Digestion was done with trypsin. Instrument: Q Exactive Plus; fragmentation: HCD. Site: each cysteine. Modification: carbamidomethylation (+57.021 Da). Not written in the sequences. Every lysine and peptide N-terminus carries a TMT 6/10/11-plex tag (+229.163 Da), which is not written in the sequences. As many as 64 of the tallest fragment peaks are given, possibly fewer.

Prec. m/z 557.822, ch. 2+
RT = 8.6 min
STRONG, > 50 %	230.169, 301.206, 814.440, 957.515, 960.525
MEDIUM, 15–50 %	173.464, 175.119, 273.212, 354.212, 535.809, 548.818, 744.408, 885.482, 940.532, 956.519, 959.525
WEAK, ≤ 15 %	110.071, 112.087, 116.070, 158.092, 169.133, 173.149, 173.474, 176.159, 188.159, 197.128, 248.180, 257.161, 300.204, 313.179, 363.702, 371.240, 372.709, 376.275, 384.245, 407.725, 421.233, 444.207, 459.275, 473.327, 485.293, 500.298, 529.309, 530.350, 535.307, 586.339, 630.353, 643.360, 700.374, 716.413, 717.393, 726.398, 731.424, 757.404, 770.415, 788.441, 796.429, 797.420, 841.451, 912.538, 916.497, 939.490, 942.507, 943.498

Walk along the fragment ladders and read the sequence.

Precursor at m/z 557.822 and 2+, hence neutral mass 1113.629 Da.

The y ladder begins at 19.018 (water plus a proton) and is read from the C-terminus:
y1 175.119: +156.101 = R
y3 371.240: +196.121 = perhaps P + V (order unknown)
y5 529.309: +158.069 = perhaps A + S, or G + T (order unknown)
y6 630.353: +101.044 = T
y7 717.393: +87.040 = S
y8 814.440: +97.047 = P
Beyond the last y ion, up to the whole peptide (MH+): 300.20 = A with the terminal +229.16

For the b series, read from the N-terminus and start from a proton (1.007):
b1 301.206: +300.199 = A with the terminal +229.16
b3 485.293: +184.087 = perhaps P + S (order unknown)
b4 586.339: +101.046 = T
b5 643.360: +57.021 = G
b6 744.408: +101.048 = T
b8 940.532: +196.124 = perhaps P + V (order unknown)
Beyond the last b ion, up to the whole peptide (MH+, less water): 156.09 = R

From these steps alone: APSTGT[196.124]R.

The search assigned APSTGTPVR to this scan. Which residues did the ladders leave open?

196.124 = PV (calculated 196.121)
Calculated mass 1113.635 Da; observed 1113.629 Da.

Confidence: high, 99%
Assigned peaks:
175.119	y1
371.240	y3
529.309	y5
630.353	y6
717.393	y7
814.440	y8
407.725	y8^2
301.206	b1
485.293	b3
586.339	b4
643.360	b5
744.408	b6
940.532	b8
158.092	y1-NH3
257.161	y2-NH3
354.212	y3-NH3
796.429	y8-H2O
797.420	y8-NH3
726.398	b6-H2O
273.212	a1
716.413	a6
912.538	a8
548.818	prec-H2O^2
169.133	internal-PV-CO
197.128	internal-PV
444.207	internal-PSTGT
112.087	imm R-NH3
230.169	intact tag